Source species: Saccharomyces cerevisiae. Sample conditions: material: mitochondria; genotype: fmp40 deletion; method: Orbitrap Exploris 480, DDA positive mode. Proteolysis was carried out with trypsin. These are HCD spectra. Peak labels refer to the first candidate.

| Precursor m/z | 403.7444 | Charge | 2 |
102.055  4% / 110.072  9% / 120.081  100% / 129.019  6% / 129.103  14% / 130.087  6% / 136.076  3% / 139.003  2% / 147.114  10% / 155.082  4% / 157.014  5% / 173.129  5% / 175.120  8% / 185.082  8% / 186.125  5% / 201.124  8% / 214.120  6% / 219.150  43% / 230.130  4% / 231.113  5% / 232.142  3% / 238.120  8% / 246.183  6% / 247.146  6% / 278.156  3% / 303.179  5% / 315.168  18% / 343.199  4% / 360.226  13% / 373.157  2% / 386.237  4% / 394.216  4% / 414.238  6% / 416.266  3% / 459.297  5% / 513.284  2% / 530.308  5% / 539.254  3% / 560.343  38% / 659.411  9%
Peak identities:
- 147.11: y1 +K
- 246.18: y2 +V
- 360.23: y3 +N
- 459.30: y4 +V
- 560.34: y5 +T
- 659.41: y6 +V
- 247.15: b2 +FV
- 129.10: y1-H2O
- 130.09: y1-NH3
- 343.20: y3-NH3
- 219.15: a2
- 173.13: internal-VT-CO
- 186.13: internal-VN-CO
- 201.12: internal-VT
- 214.12: internal-VN
- 315.17: internal-TVN
- 414.24: internal-VTVN
- 120.08: imm F
Rank 1: FVTVNVK (prob. 99%)
PTMs: none | Monoisotopic mass: 805.4698 Da | Share of listed intensity explained: 75% | Bonds covered: 6 of 6 | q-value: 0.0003 | Protein: Arginine biosynthesis bifunctional protein ArgJ, mitochondrial (ARG7, Q04728) | Protein positions: 306-312 | Precursor neutral mass: 805.474 Da